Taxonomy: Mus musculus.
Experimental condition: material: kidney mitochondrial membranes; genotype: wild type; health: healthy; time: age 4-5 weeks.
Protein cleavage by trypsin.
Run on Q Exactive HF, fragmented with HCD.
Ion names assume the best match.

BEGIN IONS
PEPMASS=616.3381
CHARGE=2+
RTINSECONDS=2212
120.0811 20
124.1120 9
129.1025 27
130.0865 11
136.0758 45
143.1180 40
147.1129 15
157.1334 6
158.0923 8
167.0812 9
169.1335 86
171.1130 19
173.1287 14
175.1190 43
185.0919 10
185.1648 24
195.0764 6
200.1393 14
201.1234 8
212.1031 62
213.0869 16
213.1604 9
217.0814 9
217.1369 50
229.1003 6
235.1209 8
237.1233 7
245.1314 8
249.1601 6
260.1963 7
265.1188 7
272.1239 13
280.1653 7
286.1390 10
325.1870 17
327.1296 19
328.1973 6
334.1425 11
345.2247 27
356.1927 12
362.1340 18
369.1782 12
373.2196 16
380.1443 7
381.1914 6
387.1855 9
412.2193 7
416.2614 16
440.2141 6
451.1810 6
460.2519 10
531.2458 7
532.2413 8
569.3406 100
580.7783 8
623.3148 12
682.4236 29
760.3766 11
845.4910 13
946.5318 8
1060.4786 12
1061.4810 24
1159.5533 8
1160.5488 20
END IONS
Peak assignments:
569.3406: y5
136.0758: imm(Y)
175.1190: y1
143.1180: a2
682.4236: y6
171.1130: b2
362.1340: int DTY-H2O
373.2196: y3
845.4910: y7
369.1782: b4-H2O
356.1927: y3-NH3
286.1390: b3
387.1855: b4
158.0923: y1-NH3
532.2413: b5-H2O
946.5318: y8
380.1443: int DTY
Best candidate: AVDTYIPVPTR
P(correct): 0.99
Chemical formula: C56H90N14O17
Monoisotopic mass: 1230.6608 Da
Intensity explained: 36%
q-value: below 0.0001
Source protein: Elongation factor Tu, mitochondrial (Tufm, Q8BFR5)
Position in protein: 242-252
Protein's organism: Mus musculus
Observed mass: 1230.662 Da
Cleavage: one end was not made by the enzyme